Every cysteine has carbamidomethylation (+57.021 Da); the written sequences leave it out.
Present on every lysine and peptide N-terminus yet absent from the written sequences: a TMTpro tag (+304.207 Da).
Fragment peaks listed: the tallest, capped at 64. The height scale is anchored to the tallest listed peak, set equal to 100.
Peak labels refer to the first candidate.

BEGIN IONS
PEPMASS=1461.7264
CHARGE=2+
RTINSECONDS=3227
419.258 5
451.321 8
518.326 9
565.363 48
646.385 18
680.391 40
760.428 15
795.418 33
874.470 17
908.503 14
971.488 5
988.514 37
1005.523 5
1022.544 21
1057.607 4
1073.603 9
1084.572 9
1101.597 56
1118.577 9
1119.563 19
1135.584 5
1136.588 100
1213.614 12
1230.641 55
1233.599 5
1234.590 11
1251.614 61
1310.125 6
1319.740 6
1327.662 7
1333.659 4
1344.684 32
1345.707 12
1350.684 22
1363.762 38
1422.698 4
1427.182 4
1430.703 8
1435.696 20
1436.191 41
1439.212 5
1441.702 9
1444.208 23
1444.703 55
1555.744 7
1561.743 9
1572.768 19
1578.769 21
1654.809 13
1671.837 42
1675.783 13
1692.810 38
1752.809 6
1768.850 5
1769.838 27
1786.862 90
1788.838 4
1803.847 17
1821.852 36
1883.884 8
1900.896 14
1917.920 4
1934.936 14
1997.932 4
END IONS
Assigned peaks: b1+ (419.26) | y1+ (451.32) | b2+ (518.33) | y2+ (565.36) | b3+ (646.39) | y3+ (680.39) | b4+ (760.43) | y4+ (795.42) | b5+ (874.47) | y5+ (908.50) | b6-NH3+ (971.49) | b6+ (988.51) | y6-NH3+ (1005.52) | y6+ (1022.54) | a7+ (1073.60) | b7-NH3+ (1084.57) | b7+ (1101.60) | y7-H2O+ (1118.58) | y7-NH3+ (1119.56) | y7+ (1136.59) | b8-NH3+ (1213.61) | b8+ (1230.64) | y8-H2O+ (1233.60) | y8-NH3+ (1234.59) | y8+ (1251.61) | b9-NH3+ (1327.66) | y9-NH3+ (1333.66) | b9+ (1344.68) | y9+ (1350.68) | b10-NH3+ (1441.70) | b11-NH3+ (1555.74) | y11-NH3+ (1561.74) | b11+ (1572.77) | y11+ (1578.77) | b12-NH3+ (1654.81) | b12+ (1671.84) | y12-NH3+ (1675.78) | y12+ (1692.81) | b13-H2O+ (1768.85) | b13-NH3+ (1769.84) | b13+ (1786.86) | y13-H2O+ (1803.85) | y13+ (1821.85) | b14-NH3+ (1883.88) | b14+ (1900.90) | y14-NH3+ (1917.92) | y14+ (1934.94) | b15-NH3+ (1997.93)
Peptide candidates:
1. NVQNNNIENNNVDNNIDDNK [0.99]
Mods: only the fixed ones; Chemical formula: C106[13C]14H194N34[15N]4O46; Calculated mass: 2921.4360 Da; Error: +0.8 ppm; Bond coverage: 18 of 19; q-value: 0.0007; Protein match: Uncharacterized protein (PF3D7_0608900, C6KST6); Location: 124-143

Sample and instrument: Source organism: Plasmodium falciparum 3D7. Conditions of this sample: strain: 3D7; material: schizonts; treatment: compound 2 for 2 h then washout for 15 min; extract: phosphopeptides (SMOAC TiO2 and Fe-NTA), high pH reversed-phase fraction; tmt mix: PKG-GFP control, pkg T695A and pkg T695E lines (rapamycin treated), 3 biological x 2 technical replicates; fraction: 4. Proteins were proteolysed with trypsin. Data were collected with CID fragmentation on Orbitrap Eclipse.